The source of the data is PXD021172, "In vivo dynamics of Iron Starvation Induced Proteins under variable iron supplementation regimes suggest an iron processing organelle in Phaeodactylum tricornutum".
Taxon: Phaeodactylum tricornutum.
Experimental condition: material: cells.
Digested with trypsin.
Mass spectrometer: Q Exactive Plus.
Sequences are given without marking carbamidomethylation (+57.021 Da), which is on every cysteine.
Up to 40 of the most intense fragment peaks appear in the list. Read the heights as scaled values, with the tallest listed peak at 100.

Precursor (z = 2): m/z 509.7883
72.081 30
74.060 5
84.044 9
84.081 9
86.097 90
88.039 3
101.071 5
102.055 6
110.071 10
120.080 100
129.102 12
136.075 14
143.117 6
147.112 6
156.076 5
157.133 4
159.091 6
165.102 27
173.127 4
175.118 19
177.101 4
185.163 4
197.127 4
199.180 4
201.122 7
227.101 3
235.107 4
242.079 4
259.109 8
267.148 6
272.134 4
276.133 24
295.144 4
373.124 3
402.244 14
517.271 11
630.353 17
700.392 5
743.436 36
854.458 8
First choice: FQLLDLNR (very high, 99%)
PTMs: none
Monoisotopic mass: 1017.5607 Da
Taxon: Phaeodactylum tricornutum
Residues whose order the peaks leave open: F1-Q2, L6-N7
Peak identities: 84.04 [imm Q-NH3] | 86.10 [imm L/I] | 88.04 [imm D] | 101.07 [imm Q] | 120.08 [imm F] | 175.12 [y1] | 259.11 [b2-NH3] | 272.13 [y2-NH3] | 276.13 [b2] | 402.24 [y3] | 517.27 [y4] | 630.35 [y5] | 743.44 [y6]